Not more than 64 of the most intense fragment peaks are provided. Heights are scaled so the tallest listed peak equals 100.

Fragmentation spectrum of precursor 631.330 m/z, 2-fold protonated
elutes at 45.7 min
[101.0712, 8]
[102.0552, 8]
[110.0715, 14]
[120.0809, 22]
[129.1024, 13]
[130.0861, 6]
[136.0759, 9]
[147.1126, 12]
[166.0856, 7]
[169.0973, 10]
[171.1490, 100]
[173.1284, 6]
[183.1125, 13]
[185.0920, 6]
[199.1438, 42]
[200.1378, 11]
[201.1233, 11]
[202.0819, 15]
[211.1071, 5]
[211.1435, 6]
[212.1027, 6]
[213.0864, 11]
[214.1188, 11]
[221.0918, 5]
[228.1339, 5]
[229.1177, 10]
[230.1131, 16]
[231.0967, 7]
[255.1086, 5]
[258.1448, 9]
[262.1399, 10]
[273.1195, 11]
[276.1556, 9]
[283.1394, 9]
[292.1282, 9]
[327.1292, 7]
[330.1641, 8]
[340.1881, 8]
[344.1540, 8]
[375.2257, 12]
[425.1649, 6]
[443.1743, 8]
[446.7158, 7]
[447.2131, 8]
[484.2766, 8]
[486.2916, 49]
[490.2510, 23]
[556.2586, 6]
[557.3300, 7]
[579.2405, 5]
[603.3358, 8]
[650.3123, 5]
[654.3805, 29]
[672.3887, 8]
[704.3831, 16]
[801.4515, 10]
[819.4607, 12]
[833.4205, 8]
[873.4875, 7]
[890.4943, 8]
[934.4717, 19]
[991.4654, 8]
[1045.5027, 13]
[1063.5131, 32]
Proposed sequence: VVETETIDLDK - 0.99
Mods: none; Calculated monoisotopic mass: 1260.6449 Da; Share of listed intensity explained: 41%; Cleavages seen: 9 of 10; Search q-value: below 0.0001; Precursor neutral mass: 1260.645 Da; Residues whose order the peaks leave open: none
Interpreted peaks: 102.06 -> imm(E), 129.10 -> y1-H2O, 130.09 -> y1-NH3, 147.11 -> y1, 171.15 -> a2, 199.14 -> b2, 262.14 -> y2, 330.16 -> int VET, 375.23 -> y3, 490.25 -> y4, 603.34 -> y5, 704.38 -> y6, 833.42 -> y7, 934.47 -> y8, 1045.50 -> y9-H2O, 1063.51 -> y9

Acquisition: Species: Drosophila melanogaster. Proteins were cut into peptides with trypsin. Tandem mass spectra were obtained on Q Exactive by means of HCD fragmentation.